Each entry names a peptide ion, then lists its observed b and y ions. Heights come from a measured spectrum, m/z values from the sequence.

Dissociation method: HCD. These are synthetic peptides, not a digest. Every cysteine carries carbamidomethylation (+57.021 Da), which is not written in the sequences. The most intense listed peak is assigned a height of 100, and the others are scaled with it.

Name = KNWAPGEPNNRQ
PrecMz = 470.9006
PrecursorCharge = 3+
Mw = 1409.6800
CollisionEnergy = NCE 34
Ion m/z | Relative | ion
147.076 | 7 | y1
209.114 | 1 | y3 2+
243.145 | 5 | b2
250.634 | 4 | b4 2+
299.161 | 1 | b5 2+
303.178 | 3 | y2
314.662 | 94 | y5 2+
327.672 | 1 | b6 2+
392.193 | 1 | b7 2+
417.220 | 17 | y3
429.224 | 5 | b3
456.220 | 5 | y8 2+
500.262 | 48 | b4
531.263 | 48 | y4
597.314 | 2 | b5
628.316 | 100 | y5
654.336 | 18 | b6
757.359 | 2 | y6
783.378 | 9 | b7
814.380 | 5 | y7
911.433 | 1 | y8
//

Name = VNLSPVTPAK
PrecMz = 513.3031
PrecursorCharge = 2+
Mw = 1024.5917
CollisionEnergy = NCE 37
Ion m/z | Relative | ion
147.113 | 13 | y1
214.119 | 81 | b2
218.150 | 9 | y2
306.689 | 8 | y6 2+
315.203 | 100 | y3
327.203 | 9 | b3
350.205 | 1 | y7 2+
414.235 | 2 | b4
416.250 | 33 | y4
515.319 | 4 | y5
612.372 | 56 | y6
699.404 | 33 | y7
812.488 | 16 | y8
926.531 | 7 | y9
//

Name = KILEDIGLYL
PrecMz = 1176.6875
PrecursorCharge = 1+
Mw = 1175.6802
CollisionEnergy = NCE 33
Ion m/z | Relative | ion
242.186 | 15 | b2
295.165 | 10 | y2
355.270 | 20 | b3
484.313 | 31 | b4
599.340 | 100 | b5
712.424 | 57 | b6
769.445 | 64 | b7
882.529 | 75 | b8
1045.593 | 33 | b9
//

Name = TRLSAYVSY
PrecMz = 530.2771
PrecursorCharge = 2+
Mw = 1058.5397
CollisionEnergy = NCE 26
Ion m/z | Relative | ion
182.081 | 42 | y1
258.156 | 1 | b2
269.113 | 77 | y2
346.690 | 2 | b6 2+
368.182 | 3 | y3
371.240 | 1 | b3
396.224 | 5 | b7 2+
439.740 | 9 | b8 2+
458.272 | 1 | b4
529.309 | 7 | b5
531.245 | 1 | y4
692.373 | 43 | b6
791.441 | 100 | b7
878.473 | 39 | b8
//

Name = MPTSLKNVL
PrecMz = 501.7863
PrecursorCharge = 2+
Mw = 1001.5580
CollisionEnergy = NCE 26
Ion m/z | Relative | ion
132.102 | 15 | y1
229.101 | 12 | b2
231.170 | 4 | y2
330.148 | 8 | b3
345.213 | 1 | y3
386.705 | 3 | b7 2+
387.740 | 3 | y7 2+
417.180 | 2 | b4
436.266 | 100 | y8 2+
473.308 | 7 | y4
530.264 | 4 | b5
586.392 | 6 | y5
658.359 | 8 | b6
673.424 | 15 | y6
772.402 | 9 | b7
774.472 | 27 | y7
871.525 | 46 | y8
//

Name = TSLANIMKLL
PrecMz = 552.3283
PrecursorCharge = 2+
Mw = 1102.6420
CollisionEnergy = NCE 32
Ion m/z | Relative | ion
132.102 | 44 | y1
189.087 | 100 | b2
245.186 | 47 | y2
302.171 | 47 | b3
373.281 | 74 | y3
504.321 | 68 | y4
617.405 | 17 | y5
731.448 | 64 | y6
802.486 | 89 | y7
915.570 | 28 | y8
//

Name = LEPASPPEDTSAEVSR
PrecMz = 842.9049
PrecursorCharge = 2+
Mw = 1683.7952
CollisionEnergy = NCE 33
Ion m/z | Relative | ion
175.119 | 1 | y1
243.134 | 6 | b2
262.151 | 1 | y2
340.187 | 2 | b3
361.219 | 2 | y3
411.224 | 1 | b4
490.262 | 1 | y4
498.256 | 4 | b5
545.754 | 11 | y10 2+
561.299 | 1 | y5
594.281 | 100 | y11 2+
595.309 | 1 | b6
637.797 | 9 | y12 2+
648.331 | 2 | y6
721.842 | 18 | y14 2+
749.379 | 8 | y7
786.363 | 1 | y15 2+
864.406 | 4 | y8
993.448 | 3 | y9
1090.501 | 20 | y10
1187.554 | 39 | y11
1274.586 | 11 | y12
1345.623 | 3 | y13
1442.676 | 5 | y14
//

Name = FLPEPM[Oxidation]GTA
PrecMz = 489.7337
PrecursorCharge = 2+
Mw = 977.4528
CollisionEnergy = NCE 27
Ion m/z | Relative | ion
191.103 | 45 | y2
248.124 | 8 | y3
261.160 | 70 | b2
492.212 | 100 | y5
718.308 | 48 | y7
//

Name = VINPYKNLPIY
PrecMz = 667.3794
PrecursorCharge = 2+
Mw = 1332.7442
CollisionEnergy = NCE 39
Ion m/z | Relative | ion
182.081 | 46 | y1
213.160 | 100 | b2
295.165 | 13 | y2
327.203 | 30 | b3
392.218 | 31 | y3
415.232 | 2 | b7 2+
424.255 | 4 | b4
471.774 | 1 | b8 2+
505.302 | 5 | y4
520.300 | 3 | b9 2+
587.319 | 2 | b5
715.414 | 3 | b6
747.440 | 4 | y6
829.457 | 12 | b7
910.503 | 2 | y7
942.541 | 8 | b8
1007.556 | 4 | y8
1039.594 | 1 | b9
1121.599 | 1 | y9
1152.678 | 1 | b10
//

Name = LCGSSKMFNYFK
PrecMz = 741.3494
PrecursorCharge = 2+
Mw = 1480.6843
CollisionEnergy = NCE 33
Ion m/z | Relative | ion
147.113 | 35 | y1
274.122 | 44 | b2
294.181 | 44 | y2
331.143 | 12 | b3
418.175 | 4 | b4
457.245 | 15 | y3
489.249 | 2 | y7 2+
505.208 | 2 | b5
513.231 | 2 | b9 2+
532.765 | 4 | y8 2+
571.287 | 18 | y4
576.281 | 4 | y9 2+
594.762 | 2 | b10 2+
604.792 | 21 | y10 2+
633.302 | 4 | b6
684.807 | 100 | y11 2+
718.356 | 23 | y5
764.343 | 7 | b7
849.396 | 30 | y6
911.411 | 7 | b8
977.491 | 17 | y7
1025.454 | 13 | b9
1064.523 | 21 | y8
1151.555 | 13 | y9
1188.518 | 11 | b10
1208.577 | 67 | y10
1335.586 | 3 | b11
1368.608 | 9 | y11
//

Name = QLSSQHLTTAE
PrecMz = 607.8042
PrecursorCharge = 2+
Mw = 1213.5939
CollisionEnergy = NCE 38
Ion m/z | Relative | ion
148.060 | 100 | y1
219.098 | 53 | y2
242.150 | 13 | b2
320.145 | 5 | y3
329.182 | 4 | b3
341.169 | 1 | b6 2+
416.214 | 6 | b4
421.193 | 2 | y4
534.277 | 1 | y5
534.278 | 1 | b10 2+
543.775 | 1 | y10 2+
544.273 | 2 | b5
671.336 | 6 | y6
681.331 | 4 | b6
794.416 | 2 | b7
799.394 | 1 | y7
886.427 | 1 | y8
895.463 | 1 | b8
973.458 | 6 | y9
//

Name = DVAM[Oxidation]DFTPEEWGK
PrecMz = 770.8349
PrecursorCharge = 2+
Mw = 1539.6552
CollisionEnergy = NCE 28
Ion m/z | Relative | ion
147.113 | 4 | y1
204.134 | 25 | y2
215.103 | 33 | b2
286.140 | 28 | b3
373.179 | 2 | y6 2+
390.214 | 28 | y3
433.175 | 12 | b4
519.256 | 11 | y4
548.202 | 9 | b5
628.269 | 12 | y10 2+
648.299 | 3 | y5
663.787 | 17 | y11 2+
695.271 | 6 | b6
713.321 | 1 | y12 2+
745.352 | 100 | y6
796.318 | 10 | b7
846.399 | 48 | y7
993.468 | 27 | y8
1022.414 | 1 | b9
1108.495 | 50 | y9
1151.456 | 1 | b10
1255.530 | 15 | y10
1326.567 | 13 | y11
1337.535 | 2 | b11
//